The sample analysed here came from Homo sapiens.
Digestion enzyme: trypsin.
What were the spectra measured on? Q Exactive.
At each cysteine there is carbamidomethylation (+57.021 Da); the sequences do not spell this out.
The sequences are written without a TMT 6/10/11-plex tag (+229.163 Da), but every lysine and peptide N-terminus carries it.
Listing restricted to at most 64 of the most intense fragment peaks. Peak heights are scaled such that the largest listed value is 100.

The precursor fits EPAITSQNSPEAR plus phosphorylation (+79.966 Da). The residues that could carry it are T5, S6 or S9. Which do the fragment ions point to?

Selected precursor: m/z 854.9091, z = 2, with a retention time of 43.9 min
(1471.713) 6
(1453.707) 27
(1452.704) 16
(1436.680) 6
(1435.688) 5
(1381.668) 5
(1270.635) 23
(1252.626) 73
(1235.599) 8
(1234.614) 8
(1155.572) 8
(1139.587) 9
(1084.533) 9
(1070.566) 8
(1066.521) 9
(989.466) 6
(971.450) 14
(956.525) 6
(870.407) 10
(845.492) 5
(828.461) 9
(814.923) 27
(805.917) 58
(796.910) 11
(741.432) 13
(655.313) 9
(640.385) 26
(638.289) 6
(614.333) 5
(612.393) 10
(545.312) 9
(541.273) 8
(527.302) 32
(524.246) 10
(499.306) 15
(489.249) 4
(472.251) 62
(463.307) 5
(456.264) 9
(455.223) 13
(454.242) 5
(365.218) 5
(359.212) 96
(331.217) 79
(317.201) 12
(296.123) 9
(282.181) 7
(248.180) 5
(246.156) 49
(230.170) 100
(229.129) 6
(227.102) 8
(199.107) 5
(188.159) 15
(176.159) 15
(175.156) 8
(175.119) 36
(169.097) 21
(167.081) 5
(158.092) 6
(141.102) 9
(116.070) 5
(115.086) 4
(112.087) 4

With the modification on S9 there is a fit to b6 at 828.461, b7 at 956.525 and b8 at 1070.566; with it on S6 there is not. The ion evidence from b5 at 741.432, b6 at 828.461 and b8 at 1070.566 matches a modified S9 and not a modification on T5. Modified at S9: EPAITSQNS(ph)PEAR.

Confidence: 0.99
Annotated peaks:
112.087	Imm-R-NH3
141.102	int. PA-CO
158.092	y1-NH3
169.097	int. PA
175.119	y1
199.107	int. PE-CO
227.102	int. PE
229.129	y2-NH3
230.170	whole tag
246.156	y2
282.181	int. PAI
331.217	a1
359.212	b1
454.242	y4-H2O
455.223	y4-NH3
456.264	b2
472.251	y4
499.306	a3
527.302	b3
541.273	y5-H3PO4
612.393	a4
640.385	b4
655.313	y6-H3PO4
741.432	b5
805.917	parent-H3PO4^2
828.461	b6
870.407	y8-H3PO4
956.525	b7
971.450	y9-H3PO4
1070.566	b8
1084.533	y10-H3PO4
1139.587	b9-H3PO4
1155.572	y11-H3PO4
1252.626	y12-H3PO4